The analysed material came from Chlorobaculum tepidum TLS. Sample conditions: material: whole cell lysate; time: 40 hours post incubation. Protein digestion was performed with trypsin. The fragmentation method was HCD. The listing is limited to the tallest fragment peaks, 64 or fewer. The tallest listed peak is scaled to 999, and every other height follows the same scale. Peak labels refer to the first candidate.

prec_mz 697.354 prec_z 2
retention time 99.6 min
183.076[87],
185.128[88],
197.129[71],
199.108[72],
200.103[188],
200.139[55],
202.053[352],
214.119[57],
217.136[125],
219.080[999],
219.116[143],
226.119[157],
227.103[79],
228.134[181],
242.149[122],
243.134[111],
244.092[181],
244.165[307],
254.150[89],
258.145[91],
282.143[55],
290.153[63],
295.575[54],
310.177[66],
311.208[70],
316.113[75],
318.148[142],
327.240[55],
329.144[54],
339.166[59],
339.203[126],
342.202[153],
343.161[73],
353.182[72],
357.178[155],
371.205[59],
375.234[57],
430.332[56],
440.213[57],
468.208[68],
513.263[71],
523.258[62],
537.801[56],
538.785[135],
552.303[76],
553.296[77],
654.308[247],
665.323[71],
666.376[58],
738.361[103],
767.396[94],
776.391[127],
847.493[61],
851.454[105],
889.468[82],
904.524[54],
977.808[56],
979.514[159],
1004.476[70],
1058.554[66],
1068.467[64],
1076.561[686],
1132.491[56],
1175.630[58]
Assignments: {"b_2+": 219.08, "y_10+": 1076.56, "y_9+": 979.51, "int(PGA)": 226.12, "b_3+": 318.15, "y_10++": 538.79, "int(PGAI)": 339.20, "int(GAI)": 242.15, "y_7+": 851.45, "y_6+": 738.36, "b_3-CH4SO+": 254.15, "y_4+": 552.30, "int(GEE)": 316.11, "y_2+": 310.18, "y_10-H2O+": 1058.55, "a_3+": 290.15, "y_11+": 1175.63}
Leading candidate: AM[+15.9949]VPGAIGEEIYK
Confidence in the match: 0.99
Molecular formula: C62H100N14O20S
Calculated mass: 1392.6959 Da
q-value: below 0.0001
Protein match: Peptidase, M24 family protein (CT2145, Q8KAL1)